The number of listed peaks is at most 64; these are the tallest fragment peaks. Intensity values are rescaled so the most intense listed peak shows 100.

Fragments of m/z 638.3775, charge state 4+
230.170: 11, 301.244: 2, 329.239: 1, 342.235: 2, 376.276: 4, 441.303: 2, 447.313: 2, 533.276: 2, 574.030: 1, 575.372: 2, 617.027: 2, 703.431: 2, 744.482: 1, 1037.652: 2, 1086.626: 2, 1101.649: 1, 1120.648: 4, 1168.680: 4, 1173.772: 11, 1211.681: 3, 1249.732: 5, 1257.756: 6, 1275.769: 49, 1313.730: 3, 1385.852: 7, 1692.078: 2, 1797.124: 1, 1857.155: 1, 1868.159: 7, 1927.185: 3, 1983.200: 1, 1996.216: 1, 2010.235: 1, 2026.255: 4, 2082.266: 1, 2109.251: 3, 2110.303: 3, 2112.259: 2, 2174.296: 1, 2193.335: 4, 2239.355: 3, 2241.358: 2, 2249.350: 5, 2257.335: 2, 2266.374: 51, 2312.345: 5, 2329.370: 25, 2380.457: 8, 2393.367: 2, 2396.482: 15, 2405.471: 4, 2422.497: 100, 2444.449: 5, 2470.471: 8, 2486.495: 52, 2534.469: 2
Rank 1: (+229.16)-M(+15.99)M(+15.99)VANK(+229.16)PDK(+229.16)IQQAK(+229.16), fairly confident, 90%
Mods: a TMT 6/10/11-plex tag on the N-terminus, oxidation on M1, oxidation on M2, a TMT 6/10/11-plex tag on K6, a TMT 6/10/11-plex tag on K9 and a TMT 6/10/11-plex tag on K14; Mass error: -1.4 ppm; Explained intensity: 11%; Bonds covered: 8 of 13; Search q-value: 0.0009; From protein: Sorting nexin-2 (SNX2, O60749); Residues: 434-447; Organism: Homo sapiens; Precursor neutral mass: 2549.481 Da; Stretches of unproven order: M2-A4, N5-K6, P7-D8, K9-I10
Matched peaks: 376.28 is y1; 447.31 is y2; 575.37 is y3; 703.43 is y4; 1173.77 is y6; 1385.85 is y8; 1857.16 is y10; 2174.30 is y13; 2010.24 is y12-NH3; 2110.30 is y13-CH4SO; 1101.65 is b6-CH4SO; 1313.73 is b8-CH4SO; 230.17 is intact tag

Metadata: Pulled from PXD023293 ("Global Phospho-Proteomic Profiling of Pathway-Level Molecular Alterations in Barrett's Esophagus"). The sample was obtained from Homo sapiens. Sample conditions: material: esophageal biopsy; multiplexed: Barrett's esophagus, paired adjacent normal and non-Barrett's control biopsies. The enzyme used for digestion was trypsin. MS/MS acquired on Q Exactive HF-X. Note that fragments of known charge are reported as if singly charged.